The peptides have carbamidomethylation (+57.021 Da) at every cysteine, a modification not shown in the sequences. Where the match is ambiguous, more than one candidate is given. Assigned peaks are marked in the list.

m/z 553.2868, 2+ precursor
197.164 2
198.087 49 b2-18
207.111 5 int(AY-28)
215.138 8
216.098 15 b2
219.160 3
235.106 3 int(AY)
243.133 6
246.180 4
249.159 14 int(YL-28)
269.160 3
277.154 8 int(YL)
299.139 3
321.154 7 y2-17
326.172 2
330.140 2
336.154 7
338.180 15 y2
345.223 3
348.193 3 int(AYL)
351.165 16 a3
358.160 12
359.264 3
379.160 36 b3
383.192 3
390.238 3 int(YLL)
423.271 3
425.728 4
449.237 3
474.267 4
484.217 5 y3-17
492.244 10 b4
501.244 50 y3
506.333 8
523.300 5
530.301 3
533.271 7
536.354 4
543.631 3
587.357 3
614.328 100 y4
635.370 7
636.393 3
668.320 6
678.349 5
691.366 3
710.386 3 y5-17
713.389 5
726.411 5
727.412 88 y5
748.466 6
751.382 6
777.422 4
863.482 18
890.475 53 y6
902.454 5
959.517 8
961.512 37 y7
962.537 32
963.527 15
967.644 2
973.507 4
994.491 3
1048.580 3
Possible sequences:
- (carb)-TAYLLYYR	0.99
Mods: carbamylation on the N-terminus; Chemical formula: C53H76N12O14; Monoisotopic mass: 1104.5604 Da; Precursor mass error: -1.2 ppm; Backbone bonds with an ion: 6 of 7; Taxon: Homo sapiens; Measured neutral mass: 1104.559 Da; Order not fixed by the main ion series: Y7-R8

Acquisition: Source organism: Homo sapiens. The sample: strain: BT-474; material: cultured breast cancer cells; extract: full proteome, hydrophilic strong anion exchange fractionation; fraction: 18. Digestion protease: trypsin. The fragmentation method was HCD.